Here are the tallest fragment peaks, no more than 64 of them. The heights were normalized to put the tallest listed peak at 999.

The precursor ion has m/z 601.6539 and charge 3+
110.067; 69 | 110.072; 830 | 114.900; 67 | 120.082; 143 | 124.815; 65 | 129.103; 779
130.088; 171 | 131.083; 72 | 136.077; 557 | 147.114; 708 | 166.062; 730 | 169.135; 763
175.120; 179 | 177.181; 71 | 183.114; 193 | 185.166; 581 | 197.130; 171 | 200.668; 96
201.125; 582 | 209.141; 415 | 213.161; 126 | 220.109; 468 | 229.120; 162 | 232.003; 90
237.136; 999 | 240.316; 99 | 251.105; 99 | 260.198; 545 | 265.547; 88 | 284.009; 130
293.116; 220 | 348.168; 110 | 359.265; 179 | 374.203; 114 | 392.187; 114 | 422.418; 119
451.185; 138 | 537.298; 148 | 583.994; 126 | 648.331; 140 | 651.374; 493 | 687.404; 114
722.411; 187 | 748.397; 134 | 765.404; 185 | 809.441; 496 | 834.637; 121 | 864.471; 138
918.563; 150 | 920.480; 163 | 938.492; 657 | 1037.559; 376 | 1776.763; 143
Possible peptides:
- (+42.01)-EVHKMVVESAYEVIK: 98%
Modified residues: acetylation on the N-terminus | Monoisotopic mass: 1801.9284 Da | Mass error: +6.3 ppm | Share of listed intensity explained: 42% | Bond coverage: 8 of 14 | From protein: L-lactate dehydrogenase B chain (LDHB, P07195) | Observed mass: 1801.940 Da | Order not shown by the fragments: E1-V6, Y11-E12
Fragment assignments:
110.067; 69 [n/a] | 110.072; 830 [immonium H] | 114.900; 67 [n/a] | 120.082; 143 [n/a] | 124.815; 65 [n/a] | 129.103; 779 [y(1)-H2O]
130.088; 171 [y(1)-NH3] | 131.083; 72 [n/a] | 136.077; 557 [immonium Y] | 147.114; 708 [y(1)] | 166.062; 730 [n/a] | 169.135; 763 [n/a]
175.120; 179 [n/a] | 177.181; 71 [n/a] | 183.114; 193 [n/a] | 185.166; 581 [n/a] | 197.130; 171 [n/a] | 200.668; 96 [n/a]
201.125; 582 [n/a] | 209.141; 415 [n/a] | 213.161; 126 [n/a] | 220.109; 468 [n/a] | 229.120; 162 [n/a] | 232.003; 90 [n/a]
237.136; 999 [n/a] | 240.316; 99 [n/a] | 251.105; 99 [n/a] | 260.198; 545 [y(2)] | 265.547; 88 [n/a] | 284.009; 130 [n/a]
293.116; 220 [n/a] | 348.168; 110 [n/a] | 359.265; 179 [y(3)] | 374.203; 114 [n/a] | 392.187; 114 [n/a] | 422.418; 119 [n/a]
451.185; 138 [ESAY internal] | 537.298; 148 [n/a] | 583.994; 126 [n/a] | 648.331; 140 [n/a] | 651.374; 493 [y(5)] | 687.404; 114 [n/a]
722.411; 187 [y(6)] | 748.397; 134 [n/a] | 765.404; 185 [n/a] | 809.441; 496 [y(7)] | 834.637; 121 [n/a] | 864.471; 138 [n/a]
918.563; 150 [n/a] | 920.480; 163 [y(8)-H2O] | 938.492; 657 [y(8)] | 1037.559; 376 [y(9)] | 1776.763; 143 [n/a]

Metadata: The analysed material came from Homo sapiens. Proteolysis: trypsin. The experiment used HCD for fragmentation.